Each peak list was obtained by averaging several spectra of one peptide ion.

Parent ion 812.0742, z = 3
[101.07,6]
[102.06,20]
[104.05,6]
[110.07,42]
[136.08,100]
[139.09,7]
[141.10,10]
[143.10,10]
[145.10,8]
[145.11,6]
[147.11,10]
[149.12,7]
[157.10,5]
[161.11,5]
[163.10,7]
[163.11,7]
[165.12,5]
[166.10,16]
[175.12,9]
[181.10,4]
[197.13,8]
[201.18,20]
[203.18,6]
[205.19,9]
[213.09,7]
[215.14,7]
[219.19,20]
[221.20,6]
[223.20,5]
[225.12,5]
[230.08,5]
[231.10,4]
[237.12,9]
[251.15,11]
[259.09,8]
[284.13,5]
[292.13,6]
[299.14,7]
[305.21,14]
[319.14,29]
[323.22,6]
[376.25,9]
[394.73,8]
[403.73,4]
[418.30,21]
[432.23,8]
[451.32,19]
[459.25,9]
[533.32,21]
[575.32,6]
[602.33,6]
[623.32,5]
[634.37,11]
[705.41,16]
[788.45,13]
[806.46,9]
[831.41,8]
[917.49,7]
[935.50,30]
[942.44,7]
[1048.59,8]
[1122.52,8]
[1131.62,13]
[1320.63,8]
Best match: [+304.2054]-IDTATELTYYQNDGILHY - 99%
Formula: C103[13C]7H164N25[15N]O36
Calculated mass: 2433.2007 Da
Bonds covered: 12 of 17
Taxon: Escherichia coli
Order taken from the database: T8-Y9, Y10-Q11, N12-D13, G14-I15, H17-Y18
Matched peaks: 101.07 (immonium Q), 102.06 (immonium E), 110.07 (immonium H), 136.08 (immonium Y), 197.13 (internal LT-H2O), 213.09 (internal TE-H2O), 215.14 (internal LT), 230.08 (internal ND), 231.10 (internal TE), 251.15 (internal LH), 292.13 (internal YQ), 305.21 (intact tag), 319.14 (y2), 418.30 (b1), 432.23 (y3), 533.32 (b2), 602.33 (y5), 634.37 (b3), 705.41 (b4), 788.45 (b5-H2O), 806.46 (b5), 831.41 (y7), 917.49 (b6-H2O), 935.50 (b6), 942.44 (y8-NH3), 1048.59 (b7), 1122.52 (y9), 1131.62 (b8-H2O)

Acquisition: Taxonomy: Escherichia coli. Fragmented by HCD.